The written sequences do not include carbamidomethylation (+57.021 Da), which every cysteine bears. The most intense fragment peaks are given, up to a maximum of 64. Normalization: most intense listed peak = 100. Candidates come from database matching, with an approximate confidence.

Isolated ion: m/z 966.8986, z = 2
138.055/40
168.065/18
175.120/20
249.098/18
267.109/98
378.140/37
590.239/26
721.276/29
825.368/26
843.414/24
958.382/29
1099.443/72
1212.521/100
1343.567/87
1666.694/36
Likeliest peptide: HEEGHMLNCTCFGQGR
Chance of being right: 90%
PTMs: only the fixed ones; Formula: C77H117N27O26S3; Calculated monoisotopic mass: 1931.7825 Da; Bonds covered: 6 of 15; From protein: Fibronectin (Fn1, P11276); Protein's organism: Mus musculus; Neutral mass: 1931.783 Da; Residues the ladder does not order: H1-E2, E3-H5, N8-C9, T10-G15
Interpreted peaks:
138.055/40 unknown
168.065/18 unknown
175.120/20 y1
249.098/18 b2-H2O
267.109/98 b2
378.140/37 b3-H2O
590.239/26 b5
721.276/29 b6
825.368/26 y7
843.414/24 unknown
958.382/29 precursor-NH3²⁺
1099.443/72 y9
1212.521/100 y10
1343.567/87 y11
1666.694/36 y14

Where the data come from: Material from Mus musculus was analysed. Sample details: strain: GAN-KP gastric cancer cells; material: extracellular vesicles from conditioned medium. Digestion enzyme: trypsin. Measured on Q Exactive.